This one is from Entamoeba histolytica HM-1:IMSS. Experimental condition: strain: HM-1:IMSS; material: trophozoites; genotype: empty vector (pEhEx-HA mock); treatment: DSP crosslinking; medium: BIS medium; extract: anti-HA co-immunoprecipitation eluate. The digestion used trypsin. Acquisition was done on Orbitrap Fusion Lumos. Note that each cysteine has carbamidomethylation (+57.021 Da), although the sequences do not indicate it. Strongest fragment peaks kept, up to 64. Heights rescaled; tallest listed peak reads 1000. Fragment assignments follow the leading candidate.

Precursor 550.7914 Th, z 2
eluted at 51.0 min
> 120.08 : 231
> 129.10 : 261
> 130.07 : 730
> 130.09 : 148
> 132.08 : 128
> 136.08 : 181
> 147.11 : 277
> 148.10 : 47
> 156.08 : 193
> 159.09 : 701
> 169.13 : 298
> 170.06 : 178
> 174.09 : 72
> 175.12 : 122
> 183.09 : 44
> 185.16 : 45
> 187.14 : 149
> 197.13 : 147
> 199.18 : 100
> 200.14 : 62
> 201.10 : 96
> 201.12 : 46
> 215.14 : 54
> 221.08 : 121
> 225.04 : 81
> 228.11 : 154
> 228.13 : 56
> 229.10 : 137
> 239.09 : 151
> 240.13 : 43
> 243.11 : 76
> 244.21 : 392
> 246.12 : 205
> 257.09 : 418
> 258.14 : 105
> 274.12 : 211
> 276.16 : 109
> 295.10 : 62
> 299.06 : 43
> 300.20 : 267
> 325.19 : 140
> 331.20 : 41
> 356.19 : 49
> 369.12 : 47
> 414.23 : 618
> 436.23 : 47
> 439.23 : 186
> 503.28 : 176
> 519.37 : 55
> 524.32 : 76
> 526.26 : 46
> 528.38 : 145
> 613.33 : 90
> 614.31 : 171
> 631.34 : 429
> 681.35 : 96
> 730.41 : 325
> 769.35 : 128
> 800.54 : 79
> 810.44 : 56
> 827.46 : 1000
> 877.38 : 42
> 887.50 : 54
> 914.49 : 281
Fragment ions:
mz,ion
147.11,y1+ +K
276.16,y2+ +E
503.28,y4+ +NI
631.34,y5+ +Q
730.41,y6+ +V
827.46,y7+ +P
414.23,y7++
914.49,y8+ +S
274.12,b2+ +WS
129.10,y1-H2O+
130.09,y1-NH3+
258.14,y2-H2O+
613.33,y5-H2O+
614.31,y5-NH3+
810.44,y7-NH3+
246.12,a2+
169.13,PV-CO internal
197.13,PV internal
200.14,VQ-CO internal
228.13,VQ internal
243.11,QN internal
325.19,PVQ internal
356.19,QNI internal
439.23,PVQN internal
681.35,PVQNIE internal
159.09,W immonium
Candidate peptides:
1. WSPVQNIEK (99%)
Chemical formula: C50H77N13O15
Cleavages seen: 7 of 8
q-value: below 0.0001
Neutral mass: 1099.568 Da
Order not shown by the fragments: N6-I7